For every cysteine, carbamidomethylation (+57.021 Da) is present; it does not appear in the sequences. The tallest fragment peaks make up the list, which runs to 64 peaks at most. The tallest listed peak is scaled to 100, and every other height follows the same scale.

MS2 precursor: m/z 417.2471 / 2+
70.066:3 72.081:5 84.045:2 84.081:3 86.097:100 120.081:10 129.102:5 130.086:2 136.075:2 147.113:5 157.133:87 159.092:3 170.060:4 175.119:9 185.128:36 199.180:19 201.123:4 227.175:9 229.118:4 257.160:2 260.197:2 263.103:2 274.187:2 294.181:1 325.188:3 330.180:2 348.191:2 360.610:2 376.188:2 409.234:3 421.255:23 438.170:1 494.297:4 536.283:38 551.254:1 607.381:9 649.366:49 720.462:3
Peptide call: ALLDFVR (0.99)
PTMs: none; Intensity explained: 87%; Bonds covered: 5 of 6
Peak annotations:
imm V	72.081
imm L/I	86.097
imm F	120.081
a2	157.133
y1	175.119
b2	185.128
int LL-CO	199.180
int LD-CO	201.123
int LL	227.175
int LD	229.118
y2-NH3	257.160
int DF	263.103
y2	274.187
y5(2+)	325.188
int LDF	376.188
y3	421.255
y4	536.283
y5	649.366

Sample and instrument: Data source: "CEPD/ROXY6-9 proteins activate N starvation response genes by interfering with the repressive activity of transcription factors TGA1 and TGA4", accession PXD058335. organism=Arabidopsis thaliana. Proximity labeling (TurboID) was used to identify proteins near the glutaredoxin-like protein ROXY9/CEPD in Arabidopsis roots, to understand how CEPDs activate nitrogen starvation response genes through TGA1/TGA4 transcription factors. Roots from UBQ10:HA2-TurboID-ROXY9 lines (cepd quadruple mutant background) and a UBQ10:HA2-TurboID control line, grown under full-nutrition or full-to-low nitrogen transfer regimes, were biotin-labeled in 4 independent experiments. Sample details: strain: Col-0; material: root; treatment: biotin 150 µM, 1 h; extract: streptavidin pull-down of biotinylated proteins. Proteolytic enzyme: trypsin. Acquired on Q Exactive HF. Fragments with a clear isotope pattern were recalculated as singly charged ions.